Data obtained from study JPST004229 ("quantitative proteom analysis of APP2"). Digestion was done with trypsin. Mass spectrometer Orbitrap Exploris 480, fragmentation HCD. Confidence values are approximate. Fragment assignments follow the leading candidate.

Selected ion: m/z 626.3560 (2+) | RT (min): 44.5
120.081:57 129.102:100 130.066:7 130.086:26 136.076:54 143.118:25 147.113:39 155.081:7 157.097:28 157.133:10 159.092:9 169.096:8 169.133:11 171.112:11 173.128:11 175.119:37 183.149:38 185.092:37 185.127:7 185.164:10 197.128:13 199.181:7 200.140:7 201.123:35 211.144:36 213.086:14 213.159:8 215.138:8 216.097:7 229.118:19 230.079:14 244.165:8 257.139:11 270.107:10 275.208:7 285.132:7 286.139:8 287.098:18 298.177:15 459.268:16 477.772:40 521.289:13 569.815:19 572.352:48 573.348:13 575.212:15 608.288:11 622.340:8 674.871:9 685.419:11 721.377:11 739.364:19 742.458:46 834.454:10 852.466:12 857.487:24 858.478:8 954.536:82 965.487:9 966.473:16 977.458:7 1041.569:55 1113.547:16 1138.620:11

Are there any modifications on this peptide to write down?
Negative.

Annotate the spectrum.
mz,ion
175.119,y1 +R
459.268,y4 +ING
572.352,y5 +L
742.458,y7 +GI
857.487,y8 +D
954.536,y9 +P
477.772,y9++
1041.569,y10 +S
521.289,y10++
1138.620,y11 +P
569.815,y11++
211.144,b2 +LP
298.177,b3 +S
183.149,a2
270.107,internal PDG
286.139,internal DGI

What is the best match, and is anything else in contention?
1) LPSPDGILINGR | confident

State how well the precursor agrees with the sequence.
Theoretical m/z = 626.3564, thus error = -0.7 ppm.

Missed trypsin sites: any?
Count: 0.

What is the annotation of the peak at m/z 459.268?
m/z 459.268 is identified as y4, representing the last 4 residues (INGR), charge 1+.